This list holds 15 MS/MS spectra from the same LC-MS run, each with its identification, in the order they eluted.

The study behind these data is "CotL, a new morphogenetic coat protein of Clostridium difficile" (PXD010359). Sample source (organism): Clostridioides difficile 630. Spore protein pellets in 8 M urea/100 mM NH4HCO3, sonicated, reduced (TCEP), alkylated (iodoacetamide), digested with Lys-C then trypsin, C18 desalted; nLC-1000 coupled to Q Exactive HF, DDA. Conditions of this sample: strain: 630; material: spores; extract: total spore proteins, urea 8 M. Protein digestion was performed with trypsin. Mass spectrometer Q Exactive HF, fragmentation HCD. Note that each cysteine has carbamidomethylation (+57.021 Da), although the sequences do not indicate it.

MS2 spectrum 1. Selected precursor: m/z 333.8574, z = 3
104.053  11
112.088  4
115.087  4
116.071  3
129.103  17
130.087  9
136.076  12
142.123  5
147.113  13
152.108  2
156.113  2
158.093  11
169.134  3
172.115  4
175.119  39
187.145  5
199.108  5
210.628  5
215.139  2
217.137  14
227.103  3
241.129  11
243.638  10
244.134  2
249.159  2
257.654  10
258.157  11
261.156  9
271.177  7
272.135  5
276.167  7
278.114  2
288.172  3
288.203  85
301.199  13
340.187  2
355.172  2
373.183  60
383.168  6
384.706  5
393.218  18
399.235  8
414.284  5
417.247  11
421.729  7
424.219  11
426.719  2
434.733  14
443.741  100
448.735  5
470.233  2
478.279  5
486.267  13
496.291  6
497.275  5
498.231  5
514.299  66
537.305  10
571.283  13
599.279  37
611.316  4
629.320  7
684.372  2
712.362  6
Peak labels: y7(2+) (443.741), y2 (288.203), y4 (514.299), internal TRD (373.183), y1 (175.119), y6(2+) (393.218), y7-H2O(2+) (434.733), b4 (486.267), y3 (417.247), y1-NH3 (158.093), internal TR (258.157), b4(2+) (243.638), y4(2+) (257.654), y3-H2O (399.235), y5 (629.320), y2-NH3 (271.177), b6 (712.362), y4-H2O (496.291), internal RDPE (498.231), internal RD (272.135), y6-NH3(2+) (384.706), y4-NH3 (497.275), a2 (187.145), internal PE-CO (199.108), imm(R-NH3) (112.088), y5-H2O (611.316), internal PE (227.103), a6 (684.372), internal PEL (340.187), b2 (215.139), internal TRD-H2O (355.172)
Possible peptides:
- LTRDPELR [99%]
Modified residues: none
Monoisotopic mass: 998.5509 Da
Explained intensity: 68%
Bonds covered: 7 of 7

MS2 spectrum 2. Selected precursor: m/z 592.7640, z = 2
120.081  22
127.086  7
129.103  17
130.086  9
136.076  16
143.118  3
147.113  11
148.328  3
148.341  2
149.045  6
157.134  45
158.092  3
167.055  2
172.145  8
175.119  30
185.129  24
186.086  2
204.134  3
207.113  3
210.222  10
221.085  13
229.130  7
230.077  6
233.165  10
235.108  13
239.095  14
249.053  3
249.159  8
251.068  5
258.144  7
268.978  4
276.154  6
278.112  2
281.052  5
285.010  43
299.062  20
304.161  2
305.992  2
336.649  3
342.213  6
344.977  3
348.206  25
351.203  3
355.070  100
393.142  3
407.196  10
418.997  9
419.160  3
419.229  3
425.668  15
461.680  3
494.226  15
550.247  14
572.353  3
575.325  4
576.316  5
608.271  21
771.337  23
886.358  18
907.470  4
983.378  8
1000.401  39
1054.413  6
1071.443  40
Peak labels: a2 (157.134), y9 (1071.443), y8 (1000.401), b2 (185.129), y6 (771.337), y5 (608.271), y7 (886.358), y1-H2O (129.103), imm(Y) (136.076), y4 (494.226), y1 (147.113), y3 (407.196), y1-NH3 (130.086), y8-NH3 (983.378), y2-H2O (258.144), y2 (276.154), y9-NH3 (1054.413), internal NDY (393.142)
Possible peptides:
- IANDYNSMEK [99%]
Modified residues: none
Monoisotopic mass: 1183.5179 Da
Explained intensity: 40%
Bonds covered: 9 of 9

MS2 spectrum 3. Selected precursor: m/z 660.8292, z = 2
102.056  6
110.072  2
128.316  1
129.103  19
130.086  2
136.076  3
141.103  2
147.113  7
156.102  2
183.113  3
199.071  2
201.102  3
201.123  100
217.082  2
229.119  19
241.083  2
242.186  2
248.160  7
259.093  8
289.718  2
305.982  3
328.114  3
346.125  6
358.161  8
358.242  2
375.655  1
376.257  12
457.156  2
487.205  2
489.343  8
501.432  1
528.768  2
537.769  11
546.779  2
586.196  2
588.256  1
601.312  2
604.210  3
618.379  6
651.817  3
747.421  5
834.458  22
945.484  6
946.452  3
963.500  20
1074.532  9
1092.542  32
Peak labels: a2 (201.123), y9 (1092.542), y7 (834.458), y8 (963.500), b2 (229.119), y1-H2O (129.103), y3 (376.257), y9-H2O(2+) (537.769), y9-H2O (1074.532), b3 (358.161), internal EE (259.093), y4 (489.343), y1 (147.113), y2 (248.160), internal EES (346.125), y8-H2O (945.484), imm(E) (102.056), y5 (618.379), y6 (747.421), precursor-H2O(2+) (651.817), internal EES-H2O (328.114), internal EE-H2O (241.083), y1-NH3 (130.086), y9(2+) (546.779), b4 (487.205), internal IK (242.186), internal ES-H2O (199.071), y3-H2O (358.242), internal ES (217.082)
Possible peptides:
- DIEESEEIKTK [99%]
Modified residues: none
Monoisotopic mass: 1319.6456 Da
Explained intensity: 90%
Bonds covered: 9 of 10

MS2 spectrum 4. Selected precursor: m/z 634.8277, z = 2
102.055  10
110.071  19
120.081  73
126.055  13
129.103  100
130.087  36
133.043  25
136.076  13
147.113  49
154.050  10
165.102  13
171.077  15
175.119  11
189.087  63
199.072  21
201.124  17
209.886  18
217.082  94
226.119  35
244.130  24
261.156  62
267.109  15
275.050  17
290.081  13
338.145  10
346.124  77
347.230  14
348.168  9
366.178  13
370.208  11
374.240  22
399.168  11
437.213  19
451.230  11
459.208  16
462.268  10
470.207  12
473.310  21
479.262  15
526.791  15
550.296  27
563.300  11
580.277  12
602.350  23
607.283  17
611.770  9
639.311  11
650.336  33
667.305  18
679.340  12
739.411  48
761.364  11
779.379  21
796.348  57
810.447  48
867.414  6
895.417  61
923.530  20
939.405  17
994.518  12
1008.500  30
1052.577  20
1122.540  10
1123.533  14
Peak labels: y1-H2O (129.103), b2 (217.082), b3 (346.124), a2 (189.087), y2 (261.156), b8 (895.417), b7 (796.348), y1 (147.113), y6 (739.411), y7 (810.447), y1-NH3 (130.087), b9 (1008.500), y2-NH3 (244.130), y5 (602.350), y3 (374.240), b2-H2O (199.072), y4 (473.310), y8 (923.530), y9 (1052.577), imm(H) (110.071), internal AHEV (437.213), b6 (667.305), b4 (459.208), y9(2+) (526.791), internal HEVI (479.262), internal HE (267.109), internal HEV (366.178), a6 (639.311), y6(2+) (370.208), internal ELAH (451.230), imm(E) (102.055), y8(2+) (462.268), b10 (1122.540), internal AHE (338.145), internal HEV-H2O (348.168)
Possible peptides:
- SEELAHEVINK [99%]
Modified residues: none
Monoisotopic mass: 1267.6408 Da
Explained intensity: 68%
Bonds covered: 9 of 10

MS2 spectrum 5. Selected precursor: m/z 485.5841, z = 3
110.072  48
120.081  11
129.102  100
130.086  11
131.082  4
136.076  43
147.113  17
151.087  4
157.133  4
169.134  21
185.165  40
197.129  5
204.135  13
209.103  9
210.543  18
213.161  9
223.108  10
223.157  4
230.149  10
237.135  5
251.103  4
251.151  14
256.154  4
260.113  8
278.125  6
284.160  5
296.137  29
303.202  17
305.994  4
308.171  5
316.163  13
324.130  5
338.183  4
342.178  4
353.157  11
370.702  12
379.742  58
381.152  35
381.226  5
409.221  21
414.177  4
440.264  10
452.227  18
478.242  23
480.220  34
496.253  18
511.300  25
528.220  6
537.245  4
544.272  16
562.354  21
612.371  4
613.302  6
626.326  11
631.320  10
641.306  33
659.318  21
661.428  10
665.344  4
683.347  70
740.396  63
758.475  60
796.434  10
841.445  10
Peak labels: y1-H2O (129.102), y7 (683.347), imm(H) (110.072), imm(Y) (136.076), internal GDAH (381.152), b6-H2O (641.306), b3 (296.137), y5 (511.300), b5-H2O (478.242), b4 (409.221), b6 (659.318), b5 (496.253), y1 (147.113), y3 (303.202), y2 (204.135), y1-NH3 (130.086), y6 (626.326), y8 (796.434), a6 (631.320), y4 (440.264), b3-H2O (278.125), internal AHV (308.171), internal DAH (324.130), a4 (381.226), y7(2+) (342.178), internal SHL (338.183), y5(2+) (256.154), a2 (131.082), y7-H2O (665.344)
Possible peptides:
- ASHLSYIGDAHVGK [99%]
Modified residues: none
Monoisotopic mass: 1453.7314 Da
Explained intensity: 53%
Bonds covered: 11 of 13

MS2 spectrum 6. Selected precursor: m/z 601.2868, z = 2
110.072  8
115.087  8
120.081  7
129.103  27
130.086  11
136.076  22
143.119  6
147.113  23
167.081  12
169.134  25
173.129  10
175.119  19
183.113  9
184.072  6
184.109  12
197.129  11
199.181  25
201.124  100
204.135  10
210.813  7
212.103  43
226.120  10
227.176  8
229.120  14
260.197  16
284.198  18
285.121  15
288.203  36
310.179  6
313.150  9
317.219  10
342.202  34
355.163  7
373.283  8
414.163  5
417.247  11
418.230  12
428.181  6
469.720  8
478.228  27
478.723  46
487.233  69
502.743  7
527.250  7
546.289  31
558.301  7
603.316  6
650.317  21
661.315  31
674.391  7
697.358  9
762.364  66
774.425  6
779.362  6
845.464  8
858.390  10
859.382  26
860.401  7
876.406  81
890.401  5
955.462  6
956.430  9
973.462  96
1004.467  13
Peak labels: a2 (201.124), y8 (973.462), y7 (876.406), y8(2+) (487.233), y6 (762.364), y8-NH3(2+) (478.723), internal PN (212.103), y2 (288.203), y4 (546.289), y5 (661.315), y8-H2O(2+) (478.228), y7-NH3 (859.382), y1 (175.119), b2 (229.120), internal PN-CO (184.109), y3 (417.247), y7-H2O (858.390), internal PNT (313.150), y8-NH3 (956.430), internal PNTD (428.181)
Possible peptides:
- DLPNTDEEIR [99%]
Modified residues: none
Monoisotopic mass: 1200.5622 Da
Explained intensity: 60%
Bonds covered: 8 of 9

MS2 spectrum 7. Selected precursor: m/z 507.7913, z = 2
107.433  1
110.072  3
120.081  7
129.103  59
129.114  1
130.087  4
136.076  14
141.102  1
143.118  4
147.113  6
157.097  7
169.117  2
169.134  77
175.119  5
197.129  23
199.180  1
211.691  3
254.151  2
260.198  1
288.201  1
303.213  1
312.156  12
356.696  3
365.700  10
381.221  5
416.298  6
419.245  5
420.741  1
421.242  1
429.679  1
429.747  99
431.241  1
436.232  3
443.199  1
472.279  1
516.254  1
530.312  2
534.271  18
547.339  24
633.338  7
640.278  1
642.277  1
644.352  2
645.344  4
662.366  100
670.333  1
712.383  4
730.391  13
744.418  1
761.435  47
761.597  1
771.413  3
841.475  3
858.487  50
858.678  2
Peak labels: y5 (662.366), y7(2+) (429.747), internal VP-CO (169.134), a2 (129.103), y7 (858.487), y6 (761.435), y4 (547.339), internal VP (197.129), internal PVD (312.156), b2 (157.097), y1 (147.113), y3 (416.298), y6(2+) (381.221), y1-NH3 (130.087), y5-NH3 (645.344), internal PVDMLR (712.383), b3 (254.151), y4-NH3 (530.312), y5-H2O (644.352), y2 (303.213), internal PVDM (443.199), imm(R) (129.114), y7-H2O(2+) (420.741)
Possible peptides:
- GVPVDMLRK [99%]
Modified residues: none
Monoisotopic mass: 1013.5692 Da
Explained intensity: 81%
Bonds covered: 7 of 8

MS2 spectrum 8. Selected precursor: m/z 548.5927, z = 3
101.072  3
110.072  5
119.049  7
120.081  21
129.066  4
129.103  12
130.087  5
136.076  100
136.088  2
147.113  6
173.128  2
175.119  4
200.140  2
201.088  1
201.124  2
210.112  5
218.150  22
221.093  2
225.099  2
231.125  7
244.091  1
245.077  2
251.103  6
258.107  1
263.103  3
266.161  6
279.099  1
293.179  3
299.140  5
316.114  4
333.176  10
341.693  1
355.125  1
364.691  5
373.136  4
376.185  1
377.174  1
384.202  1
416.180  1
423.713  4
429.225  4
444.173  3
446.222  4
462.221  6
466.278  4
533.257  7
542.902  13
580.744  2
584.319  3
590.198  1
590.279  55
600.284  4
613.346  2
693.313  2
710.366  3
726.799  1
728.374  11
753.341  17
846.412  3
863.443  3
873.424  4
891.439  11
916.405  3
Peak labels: imm(Y) (136.076), y6 (590.279), y2 (218.150), imm(F) (120.081), y7 (753.341), y1-H2O (129.103), b7 (891.439), b6 (728.374), y3 (333.176), y5 (533.257), b2 (266.161), y4 (462.221), y1 (147.113), internal DY-CO (251.103), b6(2+) (364.691), imm(H) (110.072), y1-NH3 (130.087), b7(2+) (446.222), b7-H2O (873.424), internal GA (129.066), internal GAED (373.136), internal AED (316.114), b4 (466.278), a7 (863.443), internal FD (263.103), internal GA-CO (101.072), y8 (916.405), b6-H2O (710.366), internal ED (245.077), y2-H2O (200.140), internal HS (225.099), b5 (613.346), internal YG (221.093), y2-NH3 (201.124), y10-H2O(2+) (580.744), y7(2+) (377.174), internal LFD (376.185), internal GAE (258.107), internal AE (201.088), internal DY (279.099)
Possible peptides:
- KHSLFDYYGAEDAK [99%]
Modified residues: none
Monoisotopic mass: 1642.7627 Da
Explained intensity: 82%
Bonds covered: 11 of 13

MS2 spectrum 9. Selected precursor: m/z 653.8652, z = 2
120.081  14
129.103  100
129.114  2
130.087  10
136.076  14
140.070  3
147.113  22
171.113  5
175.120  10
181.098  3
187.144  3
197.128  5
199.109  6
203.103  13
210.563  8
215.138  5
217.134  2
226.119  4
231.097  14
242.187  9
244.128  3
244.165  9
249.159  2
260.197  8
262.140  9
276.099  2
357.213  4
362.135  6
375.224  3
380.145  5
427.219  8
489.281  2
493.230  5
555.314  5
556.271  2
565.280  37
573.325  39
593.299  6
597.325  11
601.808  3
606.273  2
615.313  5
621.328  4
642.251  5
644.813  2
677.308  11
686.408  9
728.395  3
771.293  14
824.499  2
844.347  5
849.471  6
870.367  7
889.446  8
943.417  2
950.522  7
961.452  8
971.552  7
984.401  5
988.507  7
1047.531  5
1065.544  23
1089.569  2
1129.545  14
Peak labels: y1-H2O (129.103), y5 (573.325), y9 (1065.544), y1 (147.113), imm(Y) (136.076), y10(2+) (597.325), y1-NH3 (130.087), b2 (242.187), y2 (262.140), y6 (686.408), internal PTID (427.219), y8 (950.522), y7 (849.471), internal DTY-H2O (362.135), internal DTYL (493.230), internal DTY (380.145), y9-H2O (1047.531), y5-H2O (555.314), b5 (621.328), b3 (357.213), y2-H2O (244.128), y3 (375.224)
Possible peptides:
- LKDTYLPTIDK [99%]
Modified residues: none
Monoisotopic mass: 1305.7180 Da
Explained intensity: 53%
Bonds covered: 9 of 10

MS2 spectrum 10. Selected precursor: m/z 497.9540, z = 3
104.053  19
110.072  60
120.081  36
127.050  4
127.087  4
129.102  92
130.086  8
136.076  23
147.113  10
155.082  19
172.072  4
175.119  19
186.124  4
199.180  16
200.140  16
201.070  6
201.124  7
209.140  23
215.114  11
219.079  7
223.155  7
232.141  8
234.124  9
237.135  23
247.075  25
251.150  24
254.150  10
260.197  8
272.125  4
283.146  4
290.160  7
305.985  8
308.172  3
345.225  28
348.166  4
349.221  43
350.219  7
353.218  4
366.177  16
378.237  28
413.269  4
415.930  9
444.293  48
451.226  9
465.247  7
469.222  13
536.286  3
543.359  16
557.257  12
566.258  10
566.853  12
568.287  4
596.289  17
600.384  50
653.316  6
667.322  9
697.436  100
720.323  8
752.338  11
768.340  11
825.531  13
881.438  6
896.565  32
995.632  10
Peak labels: y7 (697.436), imm(H) (110.072), y6 (600.384), y4 (444.293), y7(2+) (349.221), y9 (896.565), y11(3+) (378.237), y3 (345.225), b2 (247.075), internal LH (251.150), internal HV-CO (209.140), internal HV (237.135), imm(M) (104.053), internal PG (155.082), y1 (175.119), b5 (596.289), internal AK (200.140), y5 (543.359), internal DLH (366.177), y8 (825.531), y11(2+) (566.853), y2-NH3 (215.114), y10 (995.632), internal PGV (254.150), y12(3+) (415.930), b6 (667.322), y2 (232.141), internal LH-CO (223.155), internal DLHV (465.247), a2 (219.079), internal LHV (350.219), internal PGVV (353.218), y8(2+) (413.269), a5 (568.287), internal PG-CO (127.087), internal HVA (308.172)
Possible peptides:
- MDLHVAKPGVVIGR [99%]
Modified residues: none
Monoisotopic mass: 1490.8392 Da
Explained intensity: 68%
Bonds covered: 12 of 13

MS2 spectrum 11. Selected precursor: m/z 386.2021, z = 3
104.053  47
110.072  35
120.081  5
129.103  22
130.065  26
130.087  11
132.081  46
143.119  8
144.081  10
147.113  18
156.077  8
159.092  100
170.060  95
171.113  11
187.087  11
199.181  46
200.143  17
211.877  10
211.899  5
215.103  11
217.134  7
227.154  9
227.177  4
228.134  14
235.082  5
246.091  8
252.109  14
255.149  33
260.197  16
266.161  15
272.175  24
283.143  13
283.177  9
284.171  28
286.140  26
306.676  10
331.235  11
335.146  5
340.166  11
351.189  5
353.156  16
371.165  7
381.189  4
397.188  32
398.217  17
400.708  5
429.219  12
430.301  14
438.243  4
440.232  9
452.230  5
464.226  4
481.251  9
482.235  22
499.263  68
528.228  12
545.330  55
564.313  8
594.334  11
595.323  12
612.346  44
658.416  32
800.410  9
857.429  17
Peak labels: imm(W) (159.092), y4 (499.263), imm(M) (104.053), y5 (612.346), imm(H) (110.072), y2 (284.171), a2 (272.175), y4-NH3 (482.235), y1-H2O (129.103), y1 (147.113), y8 (857.429), y3 (398.217), internal TNH (353.156), y2-H2O (266.161), internal NH (252.109), internal LGG (228.134), y8(2+) (429.219), y5-NH3 (595.323), internal LG (171.113), y5-H2O (594.334), y1-NH3 (130.087), y5(2+) (306.676), y4-H2O (481.251), y7 (800.410), internal GGM (246.091), internal LG-CO (143.119), y7(2+) (400.708), internal TNH-H2O (335.146), y3-NH3 (381.189)
Possible peptides:
- WLGGMLTNHK [99%]
Modified residues: none
Monoisotopic mass: 1155.5859 Da
Explained intensity: 50%
Bonds covered: 7 of 9

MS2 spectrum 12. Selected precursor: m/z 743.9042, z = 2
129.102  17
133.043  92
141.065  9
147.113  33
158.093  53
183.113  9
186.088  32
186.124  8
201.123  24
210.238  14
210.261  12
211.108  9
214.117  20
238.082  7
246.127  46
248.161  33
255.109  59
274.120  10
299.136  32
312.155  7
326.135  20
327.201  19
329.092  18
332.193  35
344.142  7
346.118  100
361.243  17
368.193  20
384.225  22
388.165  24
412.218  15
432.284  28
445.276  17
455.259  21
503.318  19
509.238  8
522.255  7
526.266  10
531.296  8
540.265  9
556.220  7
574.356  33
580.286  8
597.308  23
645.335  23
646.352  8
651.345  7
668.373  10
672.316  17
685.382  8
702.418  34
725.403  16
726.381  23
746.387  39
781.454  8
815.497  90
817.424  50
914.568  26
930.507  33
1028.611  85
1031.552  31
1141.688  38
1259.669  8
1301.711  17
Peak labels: b3 (346.118), imm(C(cam)) (133.043), y8 (815.497), y10 (1028.611), a2 (158.093), internal CI-CO (246.127), y11 (1141.688), y7 (702.418), y2 (248.161), y1 (147.113), y6 (574.356), b2 (186.088), y4 (432.284), y9 (914.568), internal CIN (388.165), internal LQAA (384.225), internal NVLQ (455.259), internal NV (214.117), y5 (503.318), internal INV (327.201), b3-NH3 (329.092), y1-H2O (129.102), y12 (1301.711), y3 (361.243), b6 (672.316), internal CI (274.120), y7-NH3 (685.382), internal NV-CO (186.124), b5-NH3 (556.220)
Possible peptides:
- NACINVLQAAAITK [99%]
Modified residues: only the fixed ones
Monoisotopic mass: 1485.7973 Da
Explained intensity: 61%
Bonds covered: 12 of 13
Likely interfering peptide: EVDLTLATGGPGMVK/2 at m/z 744.39, with y5 (531.296), y7 (645.335), y8 (746.387), y9 (817.424), y10 (930.507), y11 (1031.552), y13 (1259.669)

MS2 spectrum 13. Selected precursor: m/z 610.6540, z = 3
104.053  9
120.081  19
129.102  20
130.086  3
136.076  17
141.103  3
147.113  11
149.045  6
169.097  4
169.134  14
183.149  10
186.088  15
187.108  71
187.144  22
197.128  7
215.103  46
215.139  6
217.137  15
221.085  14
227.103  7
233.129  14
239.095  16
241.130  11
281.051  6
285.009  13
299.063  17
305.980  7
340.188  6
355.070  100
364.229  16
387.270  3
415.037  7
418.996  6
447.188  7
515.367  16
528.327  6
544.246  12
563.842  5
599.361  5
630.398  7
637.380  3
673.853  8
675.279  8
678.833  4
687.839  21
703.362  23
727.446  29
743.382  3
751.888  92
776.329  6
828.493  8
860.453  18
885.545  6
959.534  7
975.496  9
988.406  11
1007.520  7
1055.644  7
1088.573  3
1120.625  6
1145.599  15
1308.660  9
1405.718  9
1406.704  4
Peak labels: y13(2+) (751.888), a2 (187.108), b2 (215.103), y6 (727.446), y12(2+) (703.362), y1-H2O (129.102), imm(Y) (136.076), y6(2+) (364.229), y4 (515.367), y10 (1145.599), y1 (147.113), imm(M) (104.053), y11 (1308.660), y12 (1405.718), internal PPYGEM (675.279), y7 (828.493), y8 (959.534), y5 (630.398), internal PYGE (447.188), y9 (1088.573), y1-NH3 (130.086), y13-NH3(2+) (743.382)
Possible peptides:
- DVIPPYGEMTPDVLRK [99%]
Modified residues: none
Monoisotopic mass: 1828.9393 Da
Explained intensity: 47%
Bonds covered: 12 of 15

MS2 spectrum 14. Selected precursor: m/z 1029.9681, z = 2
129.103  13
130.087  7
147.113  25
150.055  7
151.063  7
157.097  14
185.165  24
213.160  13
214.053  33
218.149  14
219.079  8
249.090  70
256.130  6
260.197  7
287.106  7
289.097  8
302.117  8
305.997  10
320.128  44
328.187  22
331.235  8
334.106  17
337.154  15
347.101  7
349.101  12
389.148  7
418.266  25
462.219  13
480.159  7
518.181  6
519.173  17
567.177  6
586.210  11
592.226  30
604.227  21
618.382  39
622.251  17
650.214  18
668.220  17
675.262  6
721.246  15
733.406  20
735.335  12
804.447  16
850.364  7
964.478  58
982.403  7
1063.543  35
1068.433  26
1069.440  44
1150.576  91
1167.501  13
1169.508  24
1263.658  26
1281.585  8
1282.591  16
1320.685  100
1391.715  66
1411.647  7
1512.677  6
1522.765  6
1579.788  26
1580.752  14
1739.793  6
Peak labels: y13 (1320.685), y11 (1150.576), b2 (249.090), y14 (1391.715), y9 (964.478), b3 (320.128), y6 (618.382), y10 (1063.543), y16 (1579.788), y12 (1263.658), y1 (147.113), y4 (418.266), y7 (733.406), b6-H2O (650.214), b6 (668.220), b5-H2O (519.173), y8 (804.447), b7-H2O (721.246), y1-H2O (129.103), internal CGM (349.101), internal M(+15.99)A (219.079), b3-H2O (302.117), internal ACG (289.097), y3 (331.235), b4 (480.159), y2 (260.197), internal CAD (347.101), y1-NH3 (130.087), b3-CH4SO (256.130), y15 (1522.765), y17 (1739.793), b7-CH4SO (675.262)
Possible peptides:
- TM(+15.99)ACGMAGLSVCADSLSAIK [99%]
Modified residues: oxidation on M2
Monoisotopic mass: 2057.9254 Da
Explained intensity: 63%
Bonds covered: 17 of 19
Likely interfering peptide: IVDAM(+15.99)TELVSMDICEDAK/2 at m/z 1028.47, with b2 (213.160), y2 (218.149), b3 (328.187), y4 (462.219), y5 (622.251), y6 (735.335), y7 (850.364), y9 (1068.433), y10 (1167.501)

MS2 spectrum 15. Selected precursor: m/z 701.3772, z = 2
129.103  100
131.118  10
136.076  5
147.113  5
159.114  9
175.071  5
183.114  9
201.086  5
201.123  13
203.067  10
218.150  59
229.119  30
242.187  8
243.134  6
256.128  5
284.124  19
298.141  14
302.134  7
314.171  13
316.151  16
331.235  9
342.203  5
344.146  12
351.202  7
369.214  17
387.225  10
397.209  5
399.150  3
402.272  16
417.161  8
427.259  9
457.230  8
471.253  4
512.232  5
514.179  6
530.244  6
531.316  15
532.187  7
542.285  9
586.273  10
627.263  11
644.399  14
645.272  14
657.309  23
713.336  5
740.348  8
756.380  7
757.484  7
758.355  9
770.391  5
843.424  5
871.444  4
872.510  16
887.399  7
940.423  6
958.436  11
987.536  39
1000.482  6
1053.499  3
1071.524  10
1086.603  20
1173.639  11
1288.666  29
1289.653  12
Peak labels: y2 (218.150), y9 (987.536), b2 (229.119), y12 (1288.666), y10 (1086.603), internal DSV-H2O (284.124), y4 (402.272), b3 (316.151), y8 (872.510), y5 (531.316), b6 (645.272), y6 (644.399), b3-H2O (298.141), internal LEA (314.171), a2 (201.123), internal DDL (344.146), b6-H2O (627.263), y11 (1173.639), internal DS (203.067), b10 (1071.524), y3 (331.235), internal LLEA (427.259), b7 (758.355), internal IK (242.187), internal DSVD (417.161), internal DDLL (457.230), b7-H2O (740.348), y7 (757.484), internal DSV (302.134), internal LE (243.134), b9 (1000.482), b5 (530.244), internal DS-CO (175.071), internal DLL (342.203), b4-H2O (397.209), b5-H2O (512.232), internal EA (201.086), b8 (871.444)
Possible peptides:
- LDSVDDLLEAIKA [99%]
Modified residues: none
Monoisotopic mass: 1400.7399 Da
Explained intensity: 63%
Bonds covered: 11 of 12